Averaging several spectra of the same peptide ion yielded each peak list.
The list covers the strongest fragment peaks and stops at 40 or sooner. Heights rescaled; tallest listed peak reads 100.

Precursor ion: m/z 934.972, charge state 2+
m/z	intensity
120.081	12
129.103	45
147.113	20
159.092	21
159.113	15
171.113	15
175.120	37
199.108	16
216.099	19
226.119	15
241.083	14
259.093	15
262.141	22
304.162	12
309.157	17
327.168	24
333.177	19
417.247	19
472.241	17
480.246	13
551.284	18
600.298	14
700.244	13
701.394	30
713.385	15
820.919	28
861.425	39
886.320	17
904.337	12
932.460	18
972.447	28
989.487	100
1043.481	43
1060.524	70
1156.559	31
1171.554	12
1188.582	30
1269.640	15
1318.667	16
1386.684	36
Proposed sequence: LDKDQLIAGVQDAFADK with a sodium ion in place of a proton (+21.982 Da); the site is not settled - 0.99
Taxon: Escherichia coli
Explained peaks: 129.103 -> y1-H2O, 1043.481 -> y10, 1156.559 -> y11, 972.447 -> y9, 820.919 -> y15²⁺, 262.141 -> y2, 147.113 -> y1, 333.177 -> y3, 551.284 -> y5, 472.241 -> b4, 1318.667 -> b12, 713.385 -> b6, 1269.640 -> y12, 600.298 -> b5, 480.246 -> y4, 120.081 -> imm F

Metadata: organism=Escherichia coli. For these spectra the fragmentation method was HCD.